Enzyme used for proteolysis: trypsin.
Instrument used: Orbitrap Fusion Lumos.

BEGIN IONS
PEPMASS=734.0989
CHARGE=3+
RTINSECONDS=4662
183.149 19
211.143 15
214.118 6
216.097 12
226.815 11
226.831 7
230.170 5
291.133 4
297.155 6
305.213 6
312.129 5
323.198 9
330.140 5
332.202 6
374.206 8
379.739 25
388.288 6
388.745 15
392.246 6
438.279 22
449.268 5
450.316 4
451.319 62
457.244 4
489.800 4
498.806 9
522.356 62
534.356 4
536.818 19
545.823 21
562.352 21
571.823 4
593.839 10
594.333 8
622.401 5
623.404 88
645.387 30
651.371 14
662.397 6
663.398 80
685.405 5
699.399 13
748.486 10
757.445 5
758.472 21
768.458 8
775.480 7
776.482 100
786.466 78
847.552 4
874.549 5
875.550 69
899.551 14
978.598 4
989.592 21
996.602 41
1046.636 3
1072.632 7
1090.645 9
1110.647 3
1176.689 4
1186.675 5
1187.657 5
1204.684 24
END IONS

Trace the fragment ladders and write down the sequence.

For precursor m/z 734.0989 and charge 3+: neutral mass 2199.275 Da.

y series | from C-terminus | start H2O + H+ (19.018):
y1 451.319: +432.301 = K(+304.21)
y2 522.356: +71.037 = A
y3 623.404: +101.048 = T
y4 786.466: +163.062 = Y
y5 899.551: +113.085 = L/I
y6 996.602: +97.051 = P
y7 1110.647: +114.045 = N
Last y -> MH+ (whole peptide): 1089.64 = unidentified residues

From a start of one proton (1.007), the b ions read from the N-terminal end:
b1 392.246: +391.239 = S with the terminal +304.21
b2 449.268: +57.022 = G
b3 562.352: +113.084 = L/I
b4 663.398: +101.046 = T
b5 776.482: +113.084 = L/I
b6 875.550: +99.068 = V
b7 989.592: +114.042 = N
b8 1090.645: +101.053 = T
b9 1204.684: +114.039 = N

Peptide: (tmtpro)-SGLTIVNTNPLYTAK(tmtpro) | calculated mass: 2199.276 Da. These steps cannot tell L from I.

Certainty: confident
What each peak is:
* 451.319 = y1
* 522.356 = y2
* 623.404 = y3
* 786.466 = y4
* 899.551 = y5
* 996.602 = y6
* 498.806 = y6(2+)
* 1110.647 = y7
* 392.246 = b1
* 449.268 = b2
* 562.352 = b3
* 663.398 = b4
* 776.482 = b5
* 875.550 = b6
* 989.592 = b7
* 1090.645 = b8
* 1204.684 = b9
* 768.458 = y4-18
* 978.598 = y6-18
* 489.800 = y6-18(2+)
* 645.387 = b4-18
* 758.472 = b5-18
* 1072.632 = b8-18
* 1186.675 = b9-18
* 1187.657 = b9-17
* 534.356 = a3
* 748.486 = a5
* 847.552 = a6
* 1176.689 = a9
* 183.149 = internal-PL-28
* 211.143 = internal-PL
* 214.118 = internal-VN
* 216.097 = internal-NT
* 312.129 = internal-NTN-18
* 330.140 = internal-NTN
* 374.206 = internal-PLY
* 305.213 = cleaved tag